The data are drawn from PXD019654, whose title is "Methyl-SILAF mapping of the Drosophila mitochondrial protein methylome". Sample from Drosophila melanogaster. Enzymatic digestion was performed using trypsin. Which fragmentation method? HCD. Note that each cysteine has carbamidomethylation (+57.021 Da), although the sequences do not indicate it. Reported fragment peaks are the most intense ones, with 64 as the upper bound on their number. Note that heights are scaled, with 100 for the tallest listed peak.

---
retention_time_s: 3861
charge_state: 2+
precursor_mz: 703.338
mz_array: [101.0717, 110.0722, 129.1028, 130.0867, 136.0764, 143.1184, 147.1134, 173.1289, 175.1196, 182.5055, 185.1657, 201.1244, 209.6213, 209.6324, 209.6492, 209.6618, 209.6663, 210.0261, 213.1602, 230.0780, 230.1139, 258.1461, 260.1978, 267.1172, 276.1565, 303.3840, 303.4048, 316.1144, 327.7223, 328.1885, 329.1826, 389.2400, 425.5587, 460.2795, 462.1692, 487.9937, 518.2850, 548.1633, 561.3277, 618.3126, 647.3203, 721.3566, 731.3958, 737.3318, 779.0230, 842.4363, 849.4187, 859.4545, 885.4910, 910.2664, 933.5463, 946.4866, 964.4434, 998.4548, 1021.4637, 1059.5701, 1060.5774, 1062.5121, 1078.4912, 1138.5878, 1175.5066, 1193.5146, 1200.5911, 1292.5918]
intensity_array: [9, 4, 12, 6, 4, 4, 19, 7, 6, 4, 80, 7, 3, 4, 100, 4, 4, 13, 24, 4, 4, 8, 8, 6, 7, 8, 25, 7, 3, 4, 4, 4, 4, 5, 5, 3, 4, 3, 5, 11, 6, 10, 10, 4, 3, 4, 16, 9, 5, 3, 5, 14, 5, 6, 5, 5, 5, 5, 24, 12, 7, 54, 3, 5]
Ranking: {"IVDGGDGACTAELK": "confident, 99%"}
Formula: C57H96N16O23S
Monoisotopic mass: 1404.6555 Da
Explained intensity: 45%
Bonds covered: 12 of 13
Neutral mass: 1404.661 Da
Residues whose order the peaks leave open: G7-A8
Peak assignments:
129.1028 y1-H2O
130.0867 y1-NH3
147.1134 y1
185.1657 a2
213.1602 b2
230.0780 int(DGG)
260.1978 y2
328.1885 b3
389.2400 y3
460.2795 y4
462.1692 int(CTAE)
561.3277 y5
721.3566 y6
849.4187 y8
964.4434 y9
1021.4637 y10
1078.4912 y11
1175.5066 y12-H2O
1193.5146 y12
1292.5918 y13